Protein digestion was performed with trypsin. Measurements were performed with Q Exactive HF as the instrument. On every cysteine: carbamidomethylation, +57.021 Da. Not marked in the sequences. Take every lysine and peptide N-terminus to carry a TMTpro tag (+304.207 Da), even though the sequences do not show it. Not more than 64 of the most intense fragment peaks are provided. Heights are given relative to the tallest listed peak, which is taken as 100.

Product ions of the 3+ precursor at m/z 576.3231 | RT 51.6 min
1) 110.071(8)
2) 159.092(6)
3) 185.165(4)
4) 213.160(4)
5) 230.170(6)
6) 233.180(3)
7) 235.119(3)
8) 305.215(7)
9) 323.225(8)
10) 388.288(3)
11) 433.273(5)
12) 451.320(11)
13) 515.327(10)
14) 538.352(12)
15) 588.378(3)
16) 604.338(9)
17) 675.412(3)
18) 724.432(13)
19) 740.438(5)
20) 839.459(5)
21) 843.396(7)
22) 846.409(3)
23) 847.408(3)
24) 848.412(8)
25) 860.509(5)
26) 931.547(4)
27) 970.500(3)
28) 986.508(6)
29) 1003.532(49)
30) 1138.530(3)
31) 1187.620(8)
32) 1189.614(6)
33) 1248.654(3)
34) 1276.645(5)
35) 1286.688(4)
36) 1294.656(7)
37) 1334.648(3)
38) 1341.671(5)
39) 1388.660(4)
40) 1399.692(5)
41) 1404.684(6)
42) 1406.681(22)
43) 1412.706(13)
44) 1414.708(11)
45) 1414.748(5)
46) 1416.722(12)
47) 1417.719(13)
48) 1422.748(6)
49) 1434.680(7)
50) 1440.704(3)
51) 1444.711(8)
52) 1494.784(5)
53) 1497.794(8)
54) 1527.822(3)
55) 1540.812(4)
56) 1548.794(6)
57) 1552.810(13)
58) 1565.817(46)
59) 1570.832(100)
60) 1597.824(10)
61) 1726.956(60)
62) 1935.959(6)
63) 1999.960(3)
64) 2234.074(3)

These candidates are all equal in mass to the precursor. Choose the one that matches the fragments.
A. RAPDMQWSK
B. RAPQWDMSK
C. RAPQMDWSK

Option: C; peptide: RAPQMDWSK. b and y ion matches: 6 for A, 5 for B and 8 for C.

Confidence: 99%
Annotated peaks: y1+ (451.320), y2+ (538.352), y3+ (724.432), y4+ (839.459), y5+ (970.500), b6+ (1003.532), b7+ (1189.614), b8+ (1276.645), b2-NH3+ (515.327), b4-NH3+ (740.438), b6-NH3+ (986.508), a8+ (1248.654), precursor+ (1726.956), imm. W (159.092), whole tag (305.215)